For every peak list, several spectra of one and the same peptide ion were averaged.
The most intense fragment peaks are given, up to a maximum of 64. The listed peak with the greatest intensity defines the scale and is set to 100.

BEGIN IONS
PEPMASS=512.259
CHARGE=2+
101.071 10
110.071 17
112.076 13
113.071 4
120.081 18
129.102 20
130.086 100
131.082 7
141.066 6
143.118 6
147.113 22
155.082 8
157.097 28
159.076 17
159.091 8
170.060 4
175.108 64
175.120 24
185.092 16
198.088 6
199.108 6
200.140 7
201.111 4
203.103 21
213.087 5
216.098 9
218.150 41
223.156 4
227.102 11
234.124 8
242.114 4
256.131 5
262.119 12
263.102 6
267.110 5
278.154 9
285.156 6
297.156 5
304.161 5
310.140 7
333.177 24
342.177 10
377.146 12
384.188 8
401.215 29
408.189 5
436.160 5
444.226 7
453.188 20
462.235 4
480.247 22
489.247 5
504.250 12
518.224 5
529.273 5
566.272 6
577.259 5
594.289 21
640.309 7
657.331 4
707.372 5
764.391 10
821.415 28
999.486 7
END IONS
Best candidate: TTGGLNFDAK 99%
Chemical formula: C44H70N12O16 | Cleavages seen: 8 of 9 | Species: Escherichia coli
Ion assignments: y1 147.113 | y2 218.150 | y3 333.177 | y4 480.247 | y5 594.289 | y6 707.372 | y7 764.391 | y8 821.415 | b2 203.103 | y1-H2O 129.102 | y1-NH3 130.086 | y2-H2O 200.140 | y4-H2O 462.235 | y5-NH3 577.259 | b2-H2O 185.092 | b3-H2O 242.114 | a2 175.108 | internal-TG-CO 131.082 | internal-TG-H2O 141.066 | internal-TG 159.076 | internal-TGG-H2O 198.088 | internal-TGG 216.098 | internal-NF-CO 234.124 | internal-NF 262.119 | internal-FD 263.102 | internal-GLN 285.156 | internal-GGLN 342.177 | internal-NFD 377.146 | F immonium 120.081

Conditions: The origin of the sample is Escherichia coli. Tandem mass spectra were obtained by HCD.